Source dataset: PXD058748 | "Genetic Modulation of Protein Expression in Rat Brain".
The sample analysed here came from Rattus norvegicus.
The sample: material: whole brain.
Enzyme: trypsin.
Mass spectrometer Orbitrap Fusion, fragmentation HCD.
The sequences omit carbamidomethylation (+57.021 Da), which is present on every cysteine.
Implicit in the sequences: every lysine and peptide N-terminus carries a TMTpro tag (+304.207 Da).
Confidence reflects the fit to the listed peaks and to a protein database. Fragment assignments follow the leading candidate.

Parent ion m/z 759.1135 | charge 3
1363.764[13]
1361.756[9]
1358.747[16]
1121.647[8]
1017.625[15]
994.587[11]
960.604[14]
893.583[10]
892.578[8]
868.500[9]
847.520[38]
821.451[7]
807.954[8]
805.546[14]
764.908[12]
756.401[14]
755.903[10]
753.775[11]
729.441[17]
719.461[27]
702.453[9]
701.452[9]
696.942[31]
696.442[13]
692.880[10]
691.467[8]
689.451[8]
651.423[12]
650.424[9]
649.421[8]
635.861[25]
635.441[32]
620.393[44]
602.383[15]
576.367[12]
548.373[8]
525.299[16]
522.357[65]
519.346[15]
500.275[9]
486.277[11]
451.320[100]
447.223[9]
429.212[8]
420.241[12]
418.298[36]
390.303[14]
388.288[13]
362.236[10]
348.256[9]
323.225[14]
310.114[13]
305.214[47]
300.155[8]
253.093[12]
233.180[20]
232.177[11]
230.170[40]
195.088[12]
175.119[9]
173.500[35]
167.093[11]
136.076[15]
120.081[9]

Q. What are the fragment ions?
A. y1 (451.320), y2 (522.357), y3 (635.441), y5 (805.546), y6 (892.578), y8 (1121.647), b1 (418.298), b2 (519.346), b3 (620.393), b4 (719.461), b5 (847.520), b6 (960.604), b7 (1017.625), b3-H2O (602.383), b4-H2O (701.452), a1 (390.303), a4 (691.467), int. GH-CO (167.093), int. GH (195.088), int. HD (253.093), int. GHD (310.114), tag ion (305.214)

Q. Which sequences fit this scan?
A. LTTVQIGHDNSGLLAK
Est. probability: 99%
Close rivals: none close

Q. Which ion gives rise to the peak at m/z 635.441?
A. m/z 635.441 is labelled y3, which refers to the last 3 residues (LAK), charge 1+.

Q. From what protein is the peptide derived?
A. DENN domain containing 5B (Dennd5b, A0A8I5ZYN4), residues 1027 to 1042 (shared; other genes: 1).